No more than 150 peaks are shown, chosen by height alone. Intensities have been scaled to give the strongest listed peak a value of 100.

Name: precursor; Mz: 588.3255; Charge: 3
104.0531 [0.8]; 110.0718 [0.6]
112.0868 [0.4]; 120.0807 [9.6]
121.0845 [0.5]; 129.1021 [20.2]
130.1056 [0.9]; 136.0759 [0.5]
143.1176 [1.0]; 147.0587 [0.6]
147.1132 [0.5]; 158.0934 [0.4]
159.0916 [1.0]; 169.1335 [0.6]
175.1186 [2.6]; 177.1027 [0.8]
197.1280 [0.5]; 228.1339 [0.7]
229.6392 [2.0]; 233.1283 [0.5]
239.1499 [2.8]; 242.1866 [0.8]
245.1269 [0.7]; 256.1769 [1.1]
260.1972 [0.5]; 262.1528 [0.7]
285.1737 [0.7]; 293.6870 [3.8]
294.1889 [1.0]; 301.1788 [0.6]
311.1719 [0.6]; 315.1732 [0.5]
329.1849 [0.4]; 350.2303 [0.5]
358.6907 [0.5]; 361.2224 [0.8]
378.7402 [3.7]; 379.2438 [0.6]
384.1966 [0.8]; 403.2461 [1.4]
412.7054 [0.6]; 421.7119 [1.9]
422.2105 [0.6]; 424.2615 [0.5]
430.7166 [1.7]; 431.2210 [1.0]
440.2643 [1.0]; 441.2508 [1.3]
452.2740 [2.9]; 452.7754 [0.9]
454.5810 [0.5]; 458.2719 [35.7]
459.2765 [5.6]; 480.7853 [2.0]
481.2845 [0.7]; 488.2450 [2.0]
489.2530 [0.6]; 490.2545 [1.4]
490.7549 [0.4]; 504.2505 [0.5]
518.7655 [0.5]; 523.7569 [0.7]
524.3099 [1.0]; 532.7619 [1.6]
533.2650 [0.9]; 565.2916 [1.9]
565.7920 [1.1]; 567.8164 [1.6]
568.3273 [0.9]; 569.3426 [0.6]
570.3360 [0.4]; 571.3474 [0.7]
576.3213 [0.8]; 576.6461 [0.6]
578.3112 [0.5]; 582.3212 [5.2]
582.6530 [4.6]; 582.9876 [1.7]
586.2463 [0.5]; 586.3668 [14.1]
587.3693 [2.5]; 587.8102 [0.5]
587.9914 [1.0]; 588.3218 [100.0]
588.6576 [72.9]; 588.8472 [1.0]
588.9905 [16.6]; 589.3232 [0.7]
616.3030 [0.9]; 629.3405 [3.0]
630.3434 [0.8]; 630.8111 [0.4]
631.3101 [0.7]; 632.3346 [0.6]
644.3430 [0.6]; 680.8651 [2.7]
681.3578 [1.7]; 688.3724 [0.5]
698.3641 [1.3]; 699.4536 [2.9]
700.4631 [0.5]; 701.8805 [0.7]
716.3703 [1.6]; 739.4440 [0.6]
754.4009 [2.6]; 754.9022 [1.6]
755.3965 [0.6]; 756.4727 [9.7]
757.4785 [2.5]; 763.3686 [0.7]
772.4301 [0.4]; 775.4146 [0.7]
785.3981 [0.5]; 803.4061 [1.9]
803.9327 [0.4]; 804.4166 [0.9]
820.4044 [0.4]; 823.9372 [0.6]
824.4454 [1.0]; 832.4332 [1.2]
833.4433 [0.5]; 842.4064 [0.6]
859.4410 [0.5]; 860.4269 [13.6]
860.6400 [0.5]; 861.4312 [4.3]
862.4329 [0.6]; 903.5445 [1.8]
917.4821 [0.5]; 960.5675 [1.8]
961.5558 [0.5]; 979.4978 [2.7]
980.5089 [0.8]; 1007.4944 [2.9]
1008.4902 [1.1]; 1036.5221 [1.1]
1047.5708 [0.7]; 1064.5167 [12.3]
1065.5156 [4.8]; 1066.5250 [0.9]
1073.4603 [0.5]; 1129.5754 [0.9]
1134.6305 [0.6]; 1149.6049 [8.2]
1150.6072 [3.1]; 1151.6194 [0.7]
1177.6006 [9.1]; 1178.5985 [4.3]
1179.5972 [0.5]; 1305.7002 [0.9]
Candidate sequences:
1) VRFPESSGFGIKPVSR (99%)
Mods: none
Formula: C80H127N23O22
Precursor error: +1.2 ppm
Share of listed intensity explained: 88%
Organism: Akkermansia muciniphila
Observed mass: 1761.955 Da
Stretches of unproven order: V1-R2
Peak labels: 112.0868 = imm. R-NH3, 120.0807 = b2-NH3++, 158.0934 = y1-NH3, 169.1335 = int(PV-CO), 175.1186 = y1, 197.1280 = int(PV), 229.6392 = y4++, 239.1499 = b2-NH3, 242.1866 = int(IK), 245.1269 = y2-NH3, 256.1769 = b2, 262.1528 = y2, 285.1737 = y5-NH3++, 293.6870 = y5++, 294.1889 = y5++ iso1, 315.1732 = b5++, 350.2303 = y6++, 358.6907 = b6++, 361.2224 = y3, 378.7402 = y7++, 379.2438 = y7++ iso1, 403.2461 = b3, 421.7119 = b8-H2O++, 422.2105 = b8-H2O++ iso1, 430.7166 = b8++, 431.2210 = b8++ iso1, 440.2643 = y4-H2O, 441.2508 = y4-NH3, 452.2740 = y8++, 452.7754 = y8++ iso1, 458.2719 = y4, 459.2765 = y4 iso1, 480.7853 = y9++, 481.2845 = y9++ iso1, 504.2505 = b9++, 523.7569 = b10-H2O++, 532.7619 = b10++, 533.2650 = b10++ iso1, 567.8164 = y11++, 569.3426 = y5-NH3, 582.3212 = parent-H2O+++, 582.6530 = parent-H2O+++ iso1, 582.9876 = parent-H2O+++ iso2, 586.3668 = y5, 587.3693 = y5 iso1, 588.3218 = parent+++, 588.6576 = parent+++ iso1, 588.9905 = parent+++ iso2, 589.3232 = parent+++ iso3, 629.3405 = b5, 630.3434 = b5 iso1, 632.3346 = y12++, 644.3430 = b12-H2O++, 680.8651 = y13++, 698.3641 = b6-H2O, 699.4536 = y6, 700.4631 = y6 iso1, 701.8805 = b13++, 716.3703 = b6, 739.4440 = y7-NH3, 754.4009 = y14++, 754.9022 = y14++ iso1, 756.4727 = y7, 757.4785 = y7 iso1, 775.4146 = a7, 785.3981 = b7-H2O, 803.4061 = b7, 804.4166 = b7 iso1, 823.9372 = y15-NH3++, 824.4454 = y15-NH3++ iso1, 832.4332 = a8, 833.4433 = a8 iso1, 860.4269 = b8, 861.4312 = b8 iso1, 862.4329 = b8 iso2, 903.5445 = y8, 960.5675 = y9, 979.4978 = a9, 980.5089 = a9 iso1, 1007.4944 = b9, 1008.4902 = b9 iso1, 1036.5221 = a10, 1064.5167 = b10, 1065.5156 = b10 iso1, 1066.5250 = b10 iso2, 1134.6305 = y11, 1149.6049 = a11, 1150.6072 = a11 iso1, 1151.6194 = a11 iso2, 1177.6006 = b11, 1178.5985 = b11 iso1, 1179.5972 = b11 iso2, 1305.7002 = b12

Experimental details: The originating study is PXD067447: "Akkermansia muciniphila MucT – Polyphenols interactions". Sample organism: Akkermansia muciniphila ATCC BAA-835. Experimental condition: strain: MucT (ATCC BAA-835); material: cells; medium: basal medium; treatment: vehicle control; time: 12 h. enzyme=trypsin. Acquisition details: instrument Orbitrap Exploris 480, fragmentation HCD.